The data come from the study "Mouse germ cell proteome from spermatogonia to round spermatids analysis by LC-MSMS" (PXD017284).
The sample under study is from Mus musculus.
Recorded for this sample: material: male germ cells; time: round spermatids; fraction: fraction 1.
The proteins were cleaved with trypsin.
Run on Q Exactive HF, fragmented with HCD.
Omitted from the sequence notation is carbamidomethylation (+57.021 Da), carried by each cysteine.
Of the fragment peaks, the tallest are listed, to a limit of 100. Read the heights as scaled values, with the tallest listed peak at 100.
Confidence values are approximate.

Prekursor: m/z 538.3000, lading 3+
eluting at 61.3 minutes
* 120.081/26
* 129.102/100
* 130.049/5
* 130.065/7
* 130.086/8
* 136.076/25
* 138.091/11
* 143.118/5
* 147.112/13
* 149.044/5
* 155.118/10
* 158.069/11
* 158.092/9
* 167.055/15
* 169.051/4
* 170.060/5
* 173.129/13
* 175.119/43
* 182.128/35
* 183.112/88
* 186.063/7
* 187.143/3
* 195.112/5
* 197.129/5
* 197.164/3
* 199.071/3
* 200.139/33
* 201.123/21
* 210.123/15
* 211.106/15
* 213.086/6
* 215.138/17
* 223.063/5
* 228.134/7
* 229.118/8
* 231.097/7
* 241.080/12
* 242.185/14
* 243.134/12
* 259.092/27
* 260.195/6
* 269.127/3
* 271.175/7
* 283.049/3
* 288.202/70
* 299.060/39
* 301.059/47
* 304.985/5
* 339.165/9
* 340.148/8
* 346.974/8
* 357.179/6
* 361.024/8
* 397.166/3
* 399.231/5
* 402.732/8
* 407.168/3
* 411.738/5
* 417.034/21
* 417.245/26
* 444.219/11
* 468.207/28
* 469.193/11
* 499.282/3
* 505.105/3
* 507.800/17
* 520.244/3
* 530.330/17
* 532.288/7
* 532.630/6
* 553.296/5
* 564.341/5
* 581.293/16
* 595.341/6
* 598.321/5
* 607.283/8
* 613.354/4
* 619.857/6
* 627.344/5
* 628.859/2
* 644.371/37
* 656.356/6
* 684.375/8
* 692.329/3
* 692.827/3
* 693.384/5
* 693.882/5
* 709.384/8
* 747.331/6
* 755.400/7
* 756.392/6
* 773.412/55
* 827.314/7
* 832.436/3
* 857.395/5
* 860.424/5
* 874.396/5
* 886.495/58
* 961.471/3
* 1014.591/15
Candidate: QVEELKLENLELR (secure)
Modifications: none; Molecular formula: C70H121N19O24; Mass error: -3.1 ppm; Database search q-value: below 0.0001; Protein: Cancer-associated gene 1 protein homolog (Cage1, Q5IR70); Residues: 545-557; Species: Mus musculus; Precursor neutral mass: 1611.878 Da
Peaks accounted for: 175.119 y1 | 288.202 y2 | 417.245 y3 | 530.330 y4 | 644.371 y5 | 773.412 y6 | 886.495 y7 | 1014.591 y8 | 507.800 y8++ | 564.341 y9++ | 628.859 y10++ | 693.384 y11++ | 228.134 b2 | 357.179 b3 | 158.092 y1-NH3 | 271.175 y2-NH3 | 399.231 y3-H2O | 627.344 y5-NH3 | 755.400 y6-H2O | 756.392 y6-NH3 | 499.282 y8-NH3++ | 619.857 y10-H2O++ | 684.375 y11-H2O++ | 210.123 b2-H2O | 211.106 b2-NH3 | 339.165 b3-H2O | 340.148 b3-NH3 | 468.207 b4-H2O | 469.193 b4-NH3 | 581.293 b5-H2O | 709.384 b6-H2O | 411.738 b7-H2O++ | 200.139 a2 | 532.630 precursor-NH3+++ | 201.123 VE-CO internal | 215.138 EL-CO internal | 229.118 VE internal | 231.097 EE-CO internal | 241.080 EE-H2O internal | 242.185 LK internal | 243.134 EL internal | 259.092 EE internal | 693.882 y11++ isotope